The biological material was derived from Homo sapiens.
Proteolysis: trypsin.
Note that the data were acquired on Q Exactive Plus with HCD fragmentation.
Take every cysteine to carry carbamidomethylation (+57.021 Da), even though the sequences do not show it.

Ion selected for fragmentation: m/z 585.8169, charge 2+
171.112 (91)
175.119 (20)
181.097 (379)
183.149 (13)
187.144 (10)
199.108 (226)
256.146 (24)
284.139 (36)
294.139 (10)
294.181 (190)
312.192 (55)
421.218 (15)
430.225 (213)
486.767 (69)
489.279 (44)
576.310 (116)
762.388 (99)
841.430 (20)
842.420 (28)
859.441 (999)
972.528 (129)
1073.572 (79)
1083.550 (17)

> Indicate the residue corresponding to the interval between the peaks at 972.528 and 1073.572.
That is a gap of 101.044, so it matches threonine (T) (residue mass 101.048).

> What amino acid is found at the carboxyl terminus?
It is arginine (R).

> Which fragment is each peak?
a2 171.11 | y1 175.12 | b2-H2O 181.10 | b2 199.11 | PW-CO internal 256.15 | PW internal 284.14 | b3-H2O 294.18 | b3 312.19 | y8-H2O^2 421.22 | y8^2 430.23 | y9^2 486.77 | y5 489.28 | y6 576.31 | y7 762.39 | y8-H2O 841.43 | y8-NH3 842.42 | y8 859.44 | y9 972.53 | y10 1073.57

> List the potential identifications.
PTLPWSGSGLR
Estimated probability: 99%

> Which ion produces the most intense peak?
The signal at m/z 859.441 corresponds to y8, namely the last 8 residues (PWSGSGLR), charge 1+.